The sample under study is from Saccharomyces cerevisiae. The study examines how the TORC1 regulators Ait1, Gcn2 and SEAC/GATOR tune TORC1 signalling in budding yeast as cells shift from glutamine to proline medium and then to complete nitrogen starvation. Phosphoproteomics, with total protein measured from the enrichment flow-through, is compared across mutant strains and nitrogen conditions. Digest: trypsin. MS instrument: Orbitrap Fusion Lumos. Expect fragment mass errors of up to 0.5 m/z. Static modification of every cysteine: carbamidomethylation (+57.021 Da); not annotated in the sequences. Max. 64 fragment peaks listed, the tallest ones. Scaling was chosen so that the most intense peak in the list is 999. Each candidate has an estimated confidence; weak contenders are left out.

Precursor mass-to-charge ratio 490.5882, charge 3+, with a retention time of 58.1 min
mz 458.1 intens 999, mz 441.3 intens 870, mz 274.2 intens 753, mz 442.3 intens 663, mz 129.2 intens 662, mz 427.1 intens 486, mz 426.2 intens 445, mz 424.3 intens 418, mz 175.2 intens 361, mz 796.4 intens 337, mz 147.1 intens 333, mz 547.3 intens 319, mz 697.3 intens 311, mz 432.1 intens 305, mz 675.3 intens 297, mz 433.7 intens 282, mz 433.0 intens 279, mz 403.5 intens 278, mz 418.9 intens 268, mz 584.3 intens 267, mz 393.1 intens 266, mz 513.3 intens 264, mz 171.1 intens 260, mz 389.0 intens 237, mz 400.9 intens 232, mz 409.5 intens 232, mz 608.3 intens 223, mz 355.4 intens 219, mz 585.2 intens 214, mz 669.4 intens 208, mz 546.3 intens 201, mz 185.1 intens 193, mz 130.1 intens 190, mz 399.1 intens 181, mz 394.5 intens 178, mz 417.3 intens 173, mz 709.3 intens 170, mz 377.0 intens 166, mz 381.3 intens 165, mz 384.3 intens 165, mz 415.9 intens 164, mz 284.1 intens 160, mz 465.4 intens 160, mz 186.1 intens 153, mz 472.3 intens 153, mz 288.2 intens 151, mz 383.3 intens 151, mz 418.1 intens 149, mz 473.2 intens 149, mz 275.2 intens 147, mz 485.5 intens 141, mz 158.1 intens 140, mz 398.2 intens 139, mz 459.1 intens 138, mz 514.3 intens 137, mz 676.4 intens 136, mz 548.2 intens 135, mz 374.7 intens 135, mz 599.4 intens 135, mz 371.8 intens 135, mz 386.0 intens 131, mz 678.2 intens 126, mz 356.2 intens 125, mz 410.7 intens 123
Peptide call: RSAS[Phospho]EAIKGETLK
Estimated confidence: 0.75
Could also be: RS[Phospho]ASEAIKGETLK (confidence 0.25)
The site of the modification is ambiguous.
From protein: BEM1-interacting protein 2 (BOI2, P39969); Protein's organism: Saccharomyces cerevisiae; Neutral mass: 1468.743 Da
Peak labels (best match): 458.1 = parent-H3PO4+++ | 274.2 = y5++ | 129.2 = a1+ or y1-H2O+ | 147.1 = y1+ | 547.3 = y5+ | 697.3 = b7-H3PO4+ | 675.3 = y6+ | 584.3 = b6-H3PO4+ | 513.3 = b5-H3PO4+ | 384.3 = b4-H3PO4+ | 472.3 = y4-H2O+ | 158.1 = b3++ | 398.2 = b7++ | 676.4 = y6+ M+1 | 548.2 = y5+ M+1